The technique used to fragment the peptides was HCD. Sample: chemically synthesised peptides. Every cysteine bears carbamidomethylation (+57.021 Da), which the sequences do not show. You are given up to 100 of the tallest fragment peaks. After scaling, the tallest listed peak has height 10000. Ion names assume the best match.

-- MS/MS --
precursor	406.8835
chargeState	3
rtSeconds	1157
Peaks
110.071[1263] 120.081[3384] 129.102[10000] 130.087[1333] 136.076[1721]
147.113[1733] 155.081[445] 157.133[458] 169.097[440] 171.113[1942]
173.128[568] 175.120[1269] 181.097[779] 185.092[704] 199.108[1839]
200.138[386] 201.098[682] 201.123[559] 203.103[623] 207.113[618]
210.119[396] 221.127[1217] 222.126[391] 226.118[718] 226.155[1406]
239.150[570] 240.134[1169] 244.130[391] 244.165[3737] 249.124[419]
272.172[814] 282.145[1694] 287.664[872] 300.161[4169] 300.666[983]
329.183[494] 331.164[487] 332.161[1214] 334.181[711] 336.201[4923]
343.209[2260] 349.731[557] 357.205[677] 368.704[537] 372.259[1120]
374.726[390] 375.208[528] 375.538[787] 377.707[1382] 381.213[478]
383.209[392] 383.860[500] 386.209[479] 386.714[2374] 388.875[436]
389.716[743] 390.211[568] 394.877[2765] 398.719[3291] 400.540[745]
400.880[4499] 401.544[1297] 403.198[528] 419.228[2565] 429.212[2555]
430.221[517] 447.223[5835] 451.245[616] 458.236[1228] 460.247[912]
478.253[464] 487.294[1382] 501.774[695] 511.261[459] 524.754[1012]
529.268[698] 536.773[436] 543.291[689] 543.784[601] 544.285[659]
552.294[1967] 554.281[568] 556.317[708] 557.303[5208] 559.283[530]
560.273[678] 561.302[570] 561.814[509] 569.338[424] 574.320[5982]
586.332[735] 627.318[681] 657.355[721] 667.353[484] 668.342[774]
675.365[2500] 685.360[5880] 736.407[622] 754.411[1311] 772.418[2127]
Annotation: immonium F (120.081), y1-H2O+ (129.102), y1-NH3+ (130.087), y1+ (147.113), a2+ (171.113), b2-H2O+ (181.097), internal-TT-H2O (185.092), b2+ (199.108), internal-TT (203.103), internal-TF-CO (221.127), y2-H2O+ (226.155), internal-DK (244.130), y2+ (244.165), internal-TF (249.124), b3-H2O+ (282.145), y5++ (287.664), b3+ (300.161), y6-H2O++ (329.183), internal-SDK (331.164), y3+ (372.259), y7-H2O++ (377.707), y7++ (386.714), prec-H2O+++ (400.880), a4+ (419.228), b4-H2O+ (429.212), b4+ (447.223), y8-H2O++ (451.245), y8++ (460.247), y4+ (487.294), y9-H2O++ (501.774), b10++ (536.773), b5+ (544.285), y10-H2O++ (552.294), y5-H2O+ (556.317), y5-NH3+ (557.303), y10++ (561.302), y5+ (574.320), b6-H2O+ (627.318), y6-H2O+ (657.355), y6+ (675.365), y7-H2O+ (754.411), y7+ (772.418)
Best match: PTTFPTSDKPK - near certain, 99%
PTMs: none
Calculated mass: 1217.6292 Da
Mass error: -0.4 ppm
Neutral mass: 1217.629 Da
Order taken from the database: none